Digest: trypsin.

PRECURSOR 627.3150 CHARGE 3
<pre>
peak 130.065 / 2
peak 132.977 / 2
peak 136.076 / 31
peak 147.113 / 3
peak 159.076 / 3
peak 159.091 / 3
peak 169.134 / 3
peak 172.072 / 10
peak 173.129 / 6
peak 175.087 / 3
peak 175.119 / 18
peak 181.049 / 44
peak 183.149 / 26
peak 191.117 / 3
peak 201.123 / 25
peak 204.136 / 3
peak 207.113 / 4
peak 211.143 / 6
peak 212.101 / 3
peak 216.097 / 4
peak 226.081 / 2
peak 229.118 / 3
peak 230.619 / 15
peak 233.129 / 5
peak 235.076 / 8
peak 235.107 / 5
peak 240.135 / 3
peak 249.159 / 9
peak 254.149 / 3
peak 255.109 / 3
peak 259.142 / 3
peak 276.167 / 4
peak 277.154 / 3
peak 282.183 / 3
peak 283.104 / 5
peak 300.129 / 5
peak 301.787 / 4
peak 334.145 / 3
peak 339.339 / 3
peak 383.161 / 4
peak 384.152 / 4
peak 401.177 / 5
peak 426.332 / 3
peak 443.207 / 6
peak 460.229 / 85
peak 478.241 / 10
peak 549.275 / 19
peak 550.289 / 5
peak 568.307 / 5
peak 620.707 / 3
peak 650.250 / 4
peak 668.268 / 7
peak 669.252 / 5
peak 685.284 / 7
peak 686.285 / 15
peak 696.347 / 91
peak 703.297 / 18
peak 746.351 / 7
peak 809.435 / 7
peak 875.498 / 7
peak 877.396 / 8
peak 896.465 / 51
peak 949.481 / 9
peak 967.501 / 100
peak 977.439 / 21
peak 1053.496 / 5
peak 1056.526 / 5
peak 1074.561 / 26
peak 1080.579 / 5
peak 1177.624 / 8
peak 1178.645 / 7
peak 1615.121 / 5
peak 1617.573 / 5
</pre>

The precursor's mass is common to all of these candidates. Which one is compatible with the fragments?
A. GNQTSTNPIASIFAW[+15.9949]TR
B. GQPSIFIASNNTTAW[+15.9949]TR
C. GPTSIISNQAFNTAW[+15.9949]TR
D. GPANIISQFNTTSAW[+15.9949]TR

GNQTSTNPIASIFAW[+15.9949]TR, listed as A.

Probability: 90%
Identified fragments: internal-AS = 159.076; immonium W = 159.091; b(2) = 172.072; internal-SI-CO = 173.129; y(1) = 175.119; internal-PI-CO = 183.149; internal-SI = 201.123; internal-PI = 211.143; internal-NP = 212.101; internal-TN = 216.097; y(3)-H2O²⁺ = 230.619; y(2)-NH3 = 259.142; y(2) = 276.167; internal-PIA = 282.183; b(3)-NH3 = 283.104; b(3) = 300.129; b(4)-H2O = 383.161; b(4)-NH3 = 384.152; b(4) = 401.177; y(3)-H2O = 460.229; y(3) = 478.241; y(4) = 549.275; b(7)-H2O = 685.284; b(7)-NH3 = 686.285; y(5) = 696.347; b(7) = 703.297; y(6) = 809.435; y(7) = 896.465; y(8)-H2O = 949.481; y(8) = 967.501; b(11)-H2O = 1053.496; y(9) = 1080.579; y(10) = 1177.624